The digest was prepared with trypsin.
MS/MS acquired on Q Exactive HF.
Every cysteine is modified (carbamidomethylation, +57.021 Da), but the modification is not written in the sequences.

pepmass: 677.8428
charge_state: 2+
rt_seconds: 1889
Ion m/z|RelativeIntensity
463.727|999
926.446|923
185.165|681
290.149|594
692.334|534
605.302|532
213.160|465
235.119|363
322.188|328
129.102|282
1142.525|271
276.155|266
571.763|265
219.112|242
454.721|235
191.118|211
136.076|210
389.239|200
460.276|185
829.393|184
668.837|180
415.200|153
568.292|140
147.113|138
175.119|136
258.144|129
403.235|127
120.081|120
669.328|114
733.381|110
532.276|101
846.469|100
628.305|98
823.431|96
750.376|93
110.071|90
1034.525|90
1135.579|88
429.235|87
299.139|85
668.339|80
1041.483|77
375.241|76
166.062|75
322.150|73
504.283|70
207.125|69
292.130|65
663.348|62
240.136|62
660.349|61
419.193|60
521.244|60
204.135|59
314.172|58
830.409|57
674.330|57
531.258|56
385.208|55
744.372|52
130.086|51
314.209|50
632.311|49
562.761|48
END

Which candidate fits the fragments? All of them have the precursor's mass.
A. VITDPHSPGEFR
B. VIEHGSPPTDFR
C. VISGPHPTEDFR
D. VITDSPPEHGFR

Answer: A

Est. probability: 0.99
Interpreted peaks: 175.119 (y1) | 322.188 (y2) | 605.302 (y5) | 692.334 (y6) | 829.393 (y7) | 415.200 (y7(2+)) | 926.446 (y8) | 463.727 (y8(2+)) | 1041.483 (y9) | 521.244 (y9(2+)) | 1142.525 (y10) | 571.763 (y10(2+)) | 628.305 (y11(2+)) | 213.160 (b2) | 314.209 (b3) | 429.235 (b4) | 663.348 (b6) | 750.376 (b7) | 674.330 (y6-H2O) | 454.721 (y8-H2O(2+)) | 562.761 (y10-H2O(2+)) | 185.165 (a2) | 668.837 (precursor-H2O(2+)) | 669.328 (precursor-NH3(2+)) | 207.125 (int. PH-CO) | 235.119 (int. PH) | 322.150 (int. PHS) | 110.071 (Imm-H) | 120.081 (Imm-F)